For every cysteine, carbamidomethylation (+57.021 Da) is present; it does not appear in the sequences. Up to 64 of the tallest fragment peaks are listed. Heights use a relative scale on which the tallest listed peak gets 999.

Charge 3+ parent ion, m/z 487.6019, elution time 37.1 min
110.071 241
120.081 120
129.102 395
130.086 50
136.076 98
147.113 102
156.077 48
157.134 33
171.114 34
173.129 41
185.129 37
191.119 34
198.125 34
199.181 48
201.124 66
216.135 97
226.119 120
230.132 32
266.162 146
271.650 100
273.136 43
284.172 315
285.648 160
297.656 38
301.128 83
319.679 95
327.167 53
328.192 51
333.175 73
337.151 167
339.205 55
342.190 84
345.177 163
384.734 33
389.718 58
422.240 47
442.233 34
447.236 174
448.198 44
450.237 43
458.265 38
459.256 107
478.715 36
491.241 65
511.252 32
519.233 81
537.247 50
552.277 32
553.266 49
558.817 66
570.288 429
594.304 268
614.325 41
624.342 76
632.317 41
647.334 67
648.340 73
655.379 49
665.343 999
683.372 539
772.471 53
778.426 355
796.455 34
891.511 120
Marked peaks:
- y1+ +K, 147.113
- y2+ +H, 284.172
- y3+ +Y, 447.236
- y4+ +F, 594.304
- y4++, 297.656
- y5+ +A, 665.343
- y5++, 333.175
- y6+ +I, 778.426
- y6++, 389.718
- y7+ +L, 891.511
- y9++ +PQ, 558.817
- b2+ +SK, 216.135
- b3+ +E, 345.177
- b4+ +P, 442.233
- b5+ +Q, 570.288
- b5++, 285.648
- b6+ +L, 683.372
- b6++, 342.190
- b7+ +I, 796.455
- y1-H2O+, 129.102
- y1-NH3+, 130.086
- y2-H2O+, 266.162
- y10-H2O++, 614.325
- b2-H2O+, 198.125
- b3-H2O+, 327.167
- b5-H2O+, 552.277
- b5-NH3+, 553.266
- a6+, 655.379
- internal-IA-CO, 157.134
- internal-IA, 185.129
- internal-PQ, 226.119
- internal-YH-CO, 273.136
- internal-YH, 301.128
- internal-PQL, 339.205
- internal-FYH, 448.198
- internal-AFYH, 519.233
- H immonium, 110.071
- F immonium, 120.081
- Y immonium, 136.076
Call: SKEPQLIAFYHK
Posterior probability: 0.99
Other contenders: none found
Modified residues: none
Formula: C69H105N17O18
Matched intensity: 80%
Bond coverage: 10 of 11
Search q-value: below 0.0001
From protein: Sodium/hydrogen exchanger 1 (Slc9a1, Q61165)
Order taken from the database: S1-K2

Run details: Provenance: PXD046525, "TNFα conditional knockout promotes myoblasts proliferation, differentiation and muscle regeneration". The specimen is from Mus musculus. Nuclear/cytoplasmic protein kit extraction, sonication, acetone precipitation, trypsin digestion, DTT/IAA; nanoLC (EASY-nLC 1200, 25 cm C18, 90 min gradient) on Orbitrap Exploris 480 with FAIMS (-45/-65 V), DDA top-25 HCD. Sample conditions: material: primary myoblasts; genotype: floxed control (Tnf flox); time: 2 days differentiation; extract: cytoplasmic protein fraction. The peptides come from proteins digested with trypsin. Acquisition: HCD on Orbitrap Exploris 480.